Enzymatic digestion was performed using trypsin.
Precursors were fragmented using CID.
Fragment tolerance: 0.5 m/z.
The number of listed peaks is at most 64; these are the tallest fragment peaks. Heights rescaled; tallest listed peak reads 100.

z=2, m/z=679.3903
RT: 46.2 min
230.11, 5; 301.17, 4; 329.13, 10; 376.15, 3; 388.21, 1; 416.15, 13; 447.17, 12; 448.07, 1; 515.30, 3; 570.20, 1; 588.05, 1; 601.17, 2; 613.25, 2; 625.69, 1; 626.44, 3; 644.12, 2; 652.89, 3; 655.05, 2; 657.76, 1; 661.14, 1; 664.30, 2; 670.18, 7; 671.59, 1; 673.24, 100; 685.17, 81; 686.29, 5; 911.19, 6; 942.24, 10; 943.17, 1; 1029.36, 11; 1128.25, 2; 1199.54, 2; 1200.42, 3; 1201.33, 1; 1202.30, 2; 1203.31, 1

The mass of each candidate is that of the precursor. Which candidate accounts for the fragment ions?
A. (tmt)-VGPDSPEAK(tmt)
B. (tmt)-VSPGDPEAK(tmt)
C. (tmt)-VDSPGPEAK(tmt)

Final answer: B, (tmt)-VSPGDPEAK(tmt).

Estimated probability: 99%
Ion assignments: {"376.15": "y1", "447.17": "y2", "673.24": "y4", "942.24": "y7", "1029.36": "y8", "515.30": "y8²⁺", "329.13": "b1", "416.15": "b2", "570.20": "b4", "685.17": "b5", "911.19": "b7", "301.17": "a1", "670.18": "precursor-H2O²⁺", "448.07": "y2 iso1", "686.29": "b5 iso1", "943.17": "y7 iso1"}